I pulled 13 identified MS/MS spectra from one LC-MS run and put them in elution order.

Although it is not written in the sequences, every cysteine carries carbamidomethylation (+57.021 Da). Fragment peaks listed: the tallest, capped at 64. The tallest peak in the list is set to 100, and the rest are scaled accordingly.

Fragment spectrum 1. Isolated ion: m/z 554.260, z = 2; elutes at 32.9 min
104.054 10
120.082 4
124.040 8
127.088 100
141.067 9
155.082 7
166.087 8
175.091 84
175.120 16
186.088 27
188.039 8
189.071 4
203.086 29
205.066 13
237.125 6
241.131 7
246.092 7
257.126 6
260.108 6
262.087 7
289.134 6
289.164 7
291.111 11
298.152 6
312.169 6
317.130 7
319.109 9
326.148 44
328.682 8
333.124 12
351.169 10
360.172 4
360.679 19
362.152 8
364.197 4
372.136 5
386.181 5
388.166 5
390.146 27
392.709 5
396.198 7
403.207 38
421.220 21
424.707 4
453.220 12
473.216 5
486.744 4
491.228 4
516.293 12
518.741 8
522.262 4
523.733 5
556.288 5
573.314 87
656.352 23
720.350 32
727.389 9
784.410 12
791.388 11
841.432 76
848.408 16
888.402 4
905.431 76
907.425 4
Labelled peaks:
573.314,y5
175.091,a2
841.432,y9-CH4SO
905.431,y9
403.207,y3
720.350,y6
203.086,b2
186.088,int(GGA)
656.352,y6-CH4SO
421.220,y9-CH4SO 2+
360.679,y6 2+
175.120,y1
848.408,y8
205.066,int(M(ox)G)
516.293,y4
333.124,int(GGAM(ox))
453.220,y9 2+
784.410,y8-CH4SO
791.388,y7
104.054,immonium M
727.389,y7-CH4SO
518.741,y10 2+
328.682,y6-CH4SO 2+
396.198,y7 2+
289.164,y2
317.130,b4
246.092,int(MGG)
260.108,b3
289.134,a4
386.181,y3-NH3
556.288,y5-NH3
392.709,y8-CH4SO 2+
388.166,b5
189.071,int(MG)
522.262,precursor-CH4SO 2+
424.707,y8 2+
364.197,y7-CH4SO 2+
360.172,a5
486.744,y10-CH4SO 2+
888.402,y9-NH3
Match: AMGGAM(ox)GINNR
Certainty: 99%
Calculated monoisotopic mass: 1106.4961 Da
Protein's organism: Homo sapiens
Neutral mass: 1106.505 Da

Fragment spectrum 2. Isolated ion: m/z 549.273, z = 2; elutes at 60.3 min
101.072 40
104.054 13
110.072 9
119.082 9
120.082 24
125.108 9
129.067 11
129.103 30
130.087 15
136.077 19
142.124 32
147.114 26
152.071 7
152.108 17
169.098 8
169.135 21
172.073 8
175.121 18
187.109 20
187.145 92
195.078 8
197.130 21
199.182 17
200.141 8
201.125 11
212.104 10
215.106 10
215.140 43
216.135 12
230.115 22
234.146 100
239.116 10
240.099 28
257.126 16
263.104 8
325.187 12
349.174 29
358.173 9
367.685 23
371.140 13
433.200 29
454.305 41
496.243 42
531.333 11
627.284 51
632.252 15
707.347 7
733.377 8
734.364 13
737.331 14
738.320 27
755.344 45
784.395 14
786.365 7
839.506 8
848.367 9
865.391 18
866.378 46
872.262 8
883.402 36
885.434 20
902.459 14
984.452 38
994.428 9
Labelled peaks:
234.146,y2
187.145,a2
627.284,y5
866.378,y7-NH3
755.344,y6
215.140,b2
496.243,y4
101.072,immonium Q
984.452,y8
883.402,y7
129.103,y1-H2O
433.200,y7-H2O 2+
349.174,y3
738.320,y6-NH3
147.114,y1
120.082,immonium F
230.115,int(TQ)
197.130,b2-H2O
865.391,y7-H2O
257.126,int(QQ)
130.087,y1-NH3
737.331,y6-H2O
104.054,immonium M
325.187,b3-H2O
216.135,y2-H2O
212.104,int(TQ-H2O)
358.173,int(TQQ)
263.104,int(FD)
Match: LTQQMFDSK
Certainty: 99%
Calculated monoisotopic mass: 1096.5223 Da
Neutral mass: 1096.531 Da

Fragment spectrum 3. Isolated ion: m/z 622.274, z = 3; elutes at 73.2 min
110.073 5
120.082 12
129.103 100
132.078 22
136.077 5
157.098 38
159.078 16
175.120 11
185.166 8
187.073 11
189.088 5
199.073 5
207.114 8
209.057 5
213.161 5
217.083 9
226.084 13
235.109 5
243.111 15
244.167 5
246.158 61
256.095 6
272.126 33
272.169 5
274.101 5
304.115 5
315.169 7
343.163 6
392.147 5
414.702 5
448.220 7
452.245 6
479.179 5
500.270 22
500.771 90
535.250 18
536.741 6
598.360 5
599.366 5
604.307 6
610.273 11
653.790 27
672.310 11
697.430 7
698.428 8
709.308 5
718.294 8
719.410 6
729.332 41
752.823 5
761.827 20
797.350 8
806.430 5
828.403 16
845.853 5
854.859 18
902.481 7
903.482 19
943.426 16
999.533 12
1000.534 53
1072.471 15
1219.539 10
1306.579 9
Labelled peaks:
129.103,a2
246.158,y2
729.332,y7
157.098,b2
272.126,b3
653.790,y12 2+
761.827,y14 2+
854.859,y16 2+
535.250,y5
943.426,y9
828.403,y8
159.078,int(AS)
1072.471,y10
120.082,immonium F
187.073,int(DA)
672.310,y6
610.273,y11 2+
175.120,y1
1219.539,y11
217.083,int(SE)
1306.579,y12
797.350,y15 2+
207.114,int(SF-CO)
448.220,y4
315.169,a4
343.163,b4
536.741,y10 2+
479.179,int(SFED)
752.823,b15 2+
199.073,int(SE-H2O)
110.073,immonium H
235.109,int(SF)
709.308,b14 2+
189.088,int(SE-CO)
845.853,b17 2+
414.702,y8 2+
392.147,int(FED)
304.115,int(SES)
Match: GVDASESFEDVGHSSDAR
Certainty: 99%
Calculated monoisotopic mass: 1863.7871 Da
Protein's organism: Homo sapiens
Neutral mass: 1863.800 Da

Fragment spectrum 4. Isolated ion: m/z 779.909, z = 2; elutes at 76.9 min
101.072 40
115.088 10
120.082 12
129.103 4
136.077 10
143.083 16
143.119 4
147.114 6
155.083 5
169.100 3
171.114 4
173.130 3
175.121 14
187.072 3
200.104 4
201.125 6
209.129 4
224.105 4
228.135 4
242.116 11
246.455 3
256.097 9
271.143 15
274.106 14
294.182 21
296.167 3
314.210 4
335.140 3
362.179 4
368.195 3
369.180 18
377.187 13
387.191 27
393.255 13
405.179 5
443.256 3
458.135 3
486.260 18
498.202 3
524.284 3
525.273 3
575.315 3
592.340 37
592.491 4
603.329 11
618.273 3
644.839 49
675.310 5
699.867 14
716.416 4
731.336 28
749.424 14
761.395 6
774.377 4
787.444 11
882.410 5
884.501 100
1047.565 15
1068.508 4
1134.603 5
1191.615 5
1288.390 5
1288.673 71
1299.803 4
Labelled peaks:
884.501,y9
1288.673,y13
644.839,y13 2+
101.072,immonium Q
143.083,b2
271.143,b3
1047.565,y10
175.121,y1
699.867,y14-H2O 2+
242.116,int(PGS)
603.329,y6
787.444,y8
115.088,a2
136.077,immonium Y
201.125,int(LS)
405.179,int(PGSY)
1191.615,y12
1134.603,y11
155.083,int(PG)
675.310,b7
200.104,int(AQ)
224.105,int(PGS-H2O)
716.416,y7
368.195,b4
524.284,y10 2+
173.130,int(LS-CO)
Match: AAQPGSYPALSAQAAR
Certainty: 99%
Calculated monoisotopic mass: 1557.7900 Da
Protein's organism: Homo sapiens
Neutral mass: 1557.803 Da

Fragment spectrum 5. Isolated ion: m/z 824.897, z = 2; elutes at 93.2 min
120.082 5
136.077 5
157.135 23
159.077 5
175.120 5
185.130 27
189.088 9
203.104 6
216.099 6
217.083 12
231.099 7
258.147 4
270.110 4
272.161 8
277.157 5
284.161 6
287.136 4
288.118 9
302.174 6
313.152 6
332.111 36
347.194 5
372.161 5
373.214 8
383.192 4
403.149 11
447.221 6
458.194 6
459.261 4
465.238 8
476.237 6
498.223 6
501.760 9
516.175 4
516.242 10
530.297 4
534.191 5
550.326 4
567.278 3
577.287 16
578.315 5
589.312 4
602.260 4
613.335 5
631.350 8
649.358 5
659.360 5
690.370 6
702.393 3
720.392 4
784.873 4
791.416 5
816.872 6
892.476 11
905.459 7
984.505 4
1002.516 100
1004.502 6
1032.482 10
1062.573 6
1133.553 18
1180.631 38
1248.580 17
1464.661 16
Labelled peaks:
1002.516,y9
332.111,int(SED)
185.130,b2
157.135,a2
1133.553,y10
1248.580,y11
1464.661,y13
577.287,y5
217.083,int(SE)
403.149,int(ASED)
189.088,int(SE-CO)
501.760,y9 2+
288.118,int(ASE)
272.161,b3
905.459,y8
231.099,int(TE)
498.223,b5-H2O
216.099,int(NT)
203.104,int(TE-CO)
313.152,int(PNT)
476.237,y4
690.370,y6
159.077,int(AS)
791.416,y7
347.194,y3
258.147,y2-H2O
270.110,int(ASE-H2O)
984.505,y9-H2O
383.192,b4-H2O
567.278,y10 2+
Match: IASEDMPNTLTEAEK
Certainty: 99%
Calculated monoisotopic mass: 1647.7662 Da
Protein's organism: Homo sapiens
Neutral mass: 1647.779 Da

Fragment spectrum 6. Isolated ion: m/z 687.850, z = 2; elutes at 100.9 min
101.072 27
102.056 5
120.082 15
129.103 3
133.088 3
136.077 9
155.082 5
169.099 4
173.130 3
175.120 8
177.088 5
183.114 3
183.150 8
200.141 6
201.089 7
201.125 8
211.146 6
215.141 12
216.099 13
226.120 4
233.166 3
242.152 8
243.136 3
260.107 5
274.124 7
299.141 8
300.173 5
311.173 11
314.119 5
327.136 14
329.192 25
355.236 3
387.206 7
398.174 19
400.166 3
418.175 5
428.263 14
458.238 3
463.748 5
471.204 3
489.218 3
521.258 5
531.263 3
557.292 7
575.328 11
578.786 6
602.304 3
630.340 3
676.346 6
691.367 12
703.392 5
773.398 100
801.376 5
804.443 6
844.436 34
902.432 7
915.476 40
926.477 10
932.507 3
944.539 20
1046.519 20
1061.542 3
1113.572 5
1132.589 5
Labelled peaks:
773.398,y7
915.476,y9
844.436,y8
101.072,immonium Q
329.192,y3
1046.519,y10
120.082,immonium F
216.099,int(SQ)
311.173,b3-H2O
201.125,b2
175.120,y1
274.124,int(MAA)
387.206,y7 2+
676.346,y6
578.786,y11-H2O 2+
260.107,int(QM)
155.082,int(PG)
102.056,immonium E
418.175,int(SQMA)
169.099,int(AP)
173.130,a2
602.304,b6
458.238,y4
183.114,b2-H2O
531.263,b5
Match: LSQMAAPAFEPGR
Certainty: 99%
Calculated monoisotopic mass: 1373.6762 Da
Protein's organism: Homo sapiens
Neutral mass: 1373.685 Da

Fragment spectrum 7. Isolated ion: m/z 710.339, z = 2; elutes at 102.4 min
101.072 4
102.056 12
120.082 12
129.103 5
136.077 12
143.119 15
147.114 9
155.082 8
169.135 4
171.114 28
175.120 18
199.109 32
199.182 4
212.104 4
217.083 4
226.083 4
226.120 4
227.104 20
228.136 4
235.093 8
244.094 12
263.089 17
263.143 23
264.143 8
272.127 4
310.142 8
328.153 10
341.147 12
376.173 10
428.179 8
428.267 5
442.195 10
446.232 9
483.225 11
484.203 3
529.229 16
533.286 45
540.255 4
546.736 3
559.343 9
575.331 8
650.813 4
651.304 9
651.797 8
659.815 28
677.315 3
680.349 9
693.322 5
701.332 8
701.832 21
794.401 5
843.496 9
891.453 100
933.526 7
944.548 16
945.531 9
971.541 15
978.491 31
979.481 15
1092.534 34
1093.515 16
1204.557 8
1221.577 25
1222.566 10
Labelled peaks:
891.453,y7
533.286,y4
1092.534,y9
199.109,b2
978.491,y8
171.114,a2
659.815,y11 2+
1221.577,y10
701.832,precursor-NH3 2+
227.104,int(PE)
175.120,y1
529.229,b5
102.056,immonium E
244.094,int(EN)
341.147,int(PEN)
120.082,immonium F
442.195,b4
328.153,b3
446.232,y7 2+
680.349,y5
651.304,y11-NH3 2+
1204.557,y10-NH3
701.332,precursor-H2O 2+
428.179,int(PENS)
310.142,b3-H2O
794.401,y6
650.813,y11-H2O 2+
226.083,int(EN-H2O)
212.104,int(PN)
Match: TPENSPNFPNFR
Certainty: 99%
Calculated monoisotopic mass: 1418.6579 Da
Protein's organism: Homo sapiens
Neutral mass: 1418.663 Da

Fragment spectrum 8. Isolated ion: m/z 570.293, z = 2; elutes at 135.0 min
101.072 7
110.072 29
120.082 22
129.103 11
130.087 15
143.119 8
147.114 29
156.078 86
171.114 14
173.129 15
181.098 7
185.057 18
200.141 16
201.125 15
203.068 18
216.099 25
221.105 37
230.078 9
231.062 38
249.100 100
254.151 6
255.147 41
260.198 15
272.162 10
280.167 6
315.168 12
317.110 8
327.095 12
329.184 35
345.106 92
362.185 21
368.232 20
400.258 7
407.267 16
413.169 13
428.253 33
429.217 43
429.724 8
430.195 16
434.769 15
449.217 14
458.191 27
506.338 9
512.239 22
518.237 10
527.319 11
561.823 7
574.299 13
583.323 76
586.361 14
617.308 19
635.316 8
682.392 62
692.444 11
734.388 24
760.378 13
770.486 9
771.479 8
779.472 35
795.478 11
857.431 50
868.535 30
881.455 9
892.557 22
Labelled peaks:
345.106,b3
156.078,y1
583.323,y5
682.392,y6
255.147,y2
231.062,b2
329.184,int(SQL)
428.253,int(LVSQ)
110.072,immonium H
458.191,b4
368.232,y3
203.068,a2
430.195,a4
315.168,int(VSQ)
327.095,b3-H2O
795.478,y7
317.110,a3
101.072,immonium Q
Match: DDNLVSQLVH
Certainty: 99%
Calculated monoisotopic mass: 1138.5619 Da
Protein's organism: Homo sapiens
Neutral mass: 1138.571 Da

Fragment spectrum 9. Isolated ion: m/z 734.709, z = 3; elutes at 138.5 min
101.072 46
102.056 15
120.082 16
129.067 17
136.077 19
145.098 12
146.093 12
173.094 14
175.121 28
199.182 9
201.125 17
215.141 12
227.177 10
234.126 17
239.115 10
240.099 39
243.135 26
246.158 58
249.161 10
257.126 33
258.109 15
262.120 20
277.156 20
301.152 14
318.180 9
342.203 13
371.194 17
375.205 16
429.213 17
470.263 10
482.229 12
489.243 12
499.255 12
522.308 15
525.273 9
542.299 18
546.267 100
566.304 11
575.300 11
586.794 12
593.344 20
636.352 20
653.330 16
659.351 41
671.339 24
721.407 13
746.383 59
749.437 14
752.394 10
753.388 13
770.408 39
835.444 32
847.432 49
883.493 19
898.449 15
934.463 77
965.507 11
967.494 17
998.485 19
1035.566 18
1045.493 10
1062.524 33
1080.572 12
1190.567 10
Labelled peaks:
546.267,y5
934.463,y9
746.383,y7
246.158,y2
847.432,y8
101.072,immonium Q
659.351,y6
770.408,b7
240.099,int(EQ-H2O)
1062.524,y10
257.126,int(QQ)
175.121,y1
243.135,int(LE)
671.339,b6
883.493,b8
542.299,b5
371.194,int(QLE)
201.125,int(SL)
429.213,b4
653.330,b6-H2O
102.056,immonium E
258.109,int(EQ)
173.094,b2
301.152,b3
753.388,b7-NH3
342.203,int(LEV)
499.255,int(QQLE)
489.243,y4
586.794,y11-H2O 2+
145.098,a2
215.141,int(LE-CO)
1045.493,y10-NH3
752.394,b7-H2O
470.263,int(QLEV)
525.273,b5-NH3
Match: TAQQLEVLEQQSTSLGQDAR
Certainty: 99%
Calculated monoisotopic mass: 2201.0924 Da
Protein's organism: Homo sapiens
Neutral mass: 2201.105 Da

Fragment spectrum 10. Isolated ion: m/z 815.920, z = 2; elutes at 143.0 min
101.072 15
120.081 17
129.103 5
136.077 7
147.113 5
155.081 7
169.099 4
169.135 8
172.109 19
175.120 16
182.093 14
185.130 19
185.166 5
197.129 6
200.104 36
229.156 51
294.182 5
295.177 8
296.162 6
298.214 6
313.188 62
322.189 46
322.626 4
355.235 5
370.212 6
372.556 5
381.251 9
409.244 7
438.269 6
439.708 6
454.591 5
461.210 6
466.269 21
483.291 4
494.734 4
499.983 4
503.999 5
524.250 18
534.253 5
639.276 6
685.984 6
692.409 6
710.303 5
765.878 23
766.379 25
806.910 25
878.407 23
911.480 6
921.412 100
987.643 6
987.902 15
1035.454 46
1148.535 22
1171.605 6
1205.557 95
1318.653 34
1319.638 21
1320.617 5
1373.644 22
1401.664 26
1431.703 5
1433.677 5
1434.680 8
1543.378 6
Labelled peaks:
921.412,y8
1205.557,y11
313.188,b3
1035.454,y9
322.189,y2
200.104,b2
1318.653,y12
806.910,precursor-H2O 2+
1148.535,y10
466.269,b5-NH3
172.109,a2
185.130,int(AL)
524.250,y4
120.081,immonium F
175.120,y1
101.072,a1
182.093,b2-H2O
295.177,b3-H2O
409.244,b4-NH3
692.409,b7-H2O
461.210,y8 2+
639.276,y5
296.162,b3-NH3
298.214,int(ALL)
355.235,int(ALLG)
483.291,b5
Match: QALLGLNPNADSDFR
Certainty: 99%
Calculated monoisotopic mass: 1629.8111 Da
Protein's organism: Homo sapiens
Neutral mass: 1629.825 Da

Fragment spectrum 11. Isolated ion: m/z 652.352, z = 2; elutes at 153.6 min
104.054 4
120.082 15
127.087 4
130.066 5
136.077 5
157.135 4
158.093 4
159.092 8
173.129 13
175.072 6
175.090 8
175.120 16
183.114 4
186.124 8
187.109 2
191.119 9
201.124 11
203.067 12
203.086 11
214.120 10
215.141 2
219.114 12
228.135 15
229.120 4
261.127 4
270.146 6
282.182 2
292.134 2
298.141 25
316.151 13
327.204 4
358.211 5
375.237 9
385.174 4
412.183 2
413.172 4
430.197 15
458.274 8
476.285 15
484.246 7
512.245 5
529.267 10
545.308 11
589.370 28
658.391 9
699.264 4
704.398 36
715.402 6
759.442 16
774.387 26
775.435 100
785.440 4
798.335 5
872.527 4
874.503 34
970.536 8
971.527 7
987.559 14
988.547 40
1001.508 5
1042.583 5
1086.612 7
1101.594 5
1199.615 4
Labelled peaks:
775.435,y7
988.547,y9
704.398,y6
874.503,y8
589.370,y5
298.141,b3-H2O
175.120,y1
430.197,b4
228.135,int(LN)
476.285,y4
316.151,b3
173.129,int(SL-CO)
203.067,b2
201.124,int(SL)
214.120,int(NV)
529.267,b5
375.237,y3
970.536,y9-H2O
186.124,int(NV-CO)
458.274,y4-H2O
971.527,y9-NH3
175.072,a2
358.211,y3-NH3
413.172,b4-NH3
229.120,int(DL)
183.114,int(SL-H2O)
158.093,y1-NH3
327.204,int(LNV)
412.183,b4-H2O
215.141,int(LT)
Match: DSLNVADLTSLR
Certainty: 99%
Calculated monoisotopic mass: 1302.6779 Da
Protein's organism: Homo sapiens
Neutral mass: 1302.689 Da

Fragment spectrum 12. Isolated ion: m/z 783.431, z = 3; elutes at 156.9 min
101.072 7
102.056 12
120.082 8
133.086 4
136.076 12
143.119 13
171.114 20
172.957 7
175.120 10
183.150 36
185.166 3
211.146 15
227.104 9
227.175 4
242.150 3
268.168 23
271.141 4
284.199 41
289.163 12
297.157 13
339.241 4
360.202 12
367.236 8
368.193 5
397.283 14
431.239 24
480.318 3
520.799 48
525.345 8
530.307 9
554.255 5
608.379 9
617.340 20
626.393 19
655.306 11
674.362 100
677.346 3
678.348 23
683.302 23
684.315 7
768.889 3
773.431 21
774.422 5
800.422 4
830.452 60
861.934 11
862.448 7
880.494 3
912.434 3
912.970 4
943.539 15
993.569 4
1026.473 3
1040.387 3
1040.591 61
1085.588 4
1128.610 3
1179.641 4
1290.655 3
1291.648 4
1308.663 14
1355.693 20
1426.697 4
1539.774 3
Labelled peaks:
674.362,y8
1040.591,y12
830.452,y10
520.799,y12 2+
284.199,b3
183.150,int(PL-CO)
431.239,y5
678.348,y15 2+
268.168,int(PLG)
773.431,y9
1355.693,y15
617.340,y7
171.114,b2
626.393,b6
211.146,int(PL)
943.539,y11
397.283,b4
143.119,a2
297.157,int(PAQ)
102.056,immonium E
289.163,y3
360.202,y4
175.120,y1
530.307,y6
227.104,int(EP)
608.379,b6-H2O
367.236,int(PLGV)
525.345,b5
101.072,immonium Q
368.193,int(PAQA)
1179.641,b12
1291.648,b13-NH3
993.569,b10
271.141,int(AQA)
227.175,int(LL)
242.150,int(LQ)
768.889,y17-H2O 2+
Match: AVLLQTPAQAGEEPLGVGSVAAGGR
Certainty: 99%
Calculated monoisotopic mass: 2347.2496 Da
Protein's organism: Homo sapiens
Neutral mass: 2347.271 Da

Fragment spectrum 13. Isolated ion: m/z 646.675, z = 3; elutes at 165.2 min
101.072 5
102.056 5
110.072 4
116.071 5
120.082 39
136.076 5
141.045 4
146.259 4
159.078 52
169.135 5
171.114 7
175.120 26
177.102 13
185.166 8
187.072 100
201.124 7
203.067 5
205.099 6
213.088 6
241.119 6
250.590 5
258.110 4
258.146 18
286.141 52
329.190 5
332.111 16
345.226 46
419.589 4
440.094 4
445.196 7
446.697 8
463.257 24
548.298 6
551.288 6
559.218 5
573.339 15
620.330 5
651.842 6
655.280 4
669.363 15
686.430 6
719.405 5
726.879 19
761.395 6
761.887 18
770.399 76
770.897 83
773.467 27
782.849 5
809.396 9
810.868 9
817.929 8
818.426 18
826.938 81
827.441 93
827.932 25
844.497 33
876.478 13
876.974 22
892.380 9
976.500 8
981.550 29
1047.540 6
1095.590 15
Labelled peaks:
187.072,b2
827.441,y15 2+ 13C
770.897,y14 2+ 13C
826.938,y15 2+
770.399,y14 2+
286.141,b3
159.078,a2
345.226,y3
844.497,y8
981.550,y9
773.467,y7
175.120,y1
876.974,y16 2+ 13C
726.879,y13 2+
761.887,y14-NH3 2+
818.426,y15-NH3 2+
258.146,a3
332.111,int(SDE)
669.363,y12 2+
573.339,y5
1095.590,y10
876.478,y16 2+
817.929,y15-H2O 2+
171.114,int(AV)
445.196,int(LSDE)
201.124,int(LS)
548.298,y10 2+
761.395,y14-H2O 2+
686.430,y6
102.056,immonium E
203.067,int(SD)
110.072,immonium H
Match: DAVLSDELNHASIIDGIR
Certainty: 99%
Calculated monoisotopic mass: 1936.9854 Da
Protein's organism: Homo sapiens
Neutral mass: 1937.003 Da

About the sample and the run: The sample analysed here came from Homo sapiens. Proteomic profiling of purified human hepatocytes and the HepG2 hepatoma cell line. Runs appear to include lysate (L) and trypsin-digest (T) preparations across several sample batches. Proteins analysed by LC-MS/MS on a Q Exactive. Fragmentation was carried out by HCD.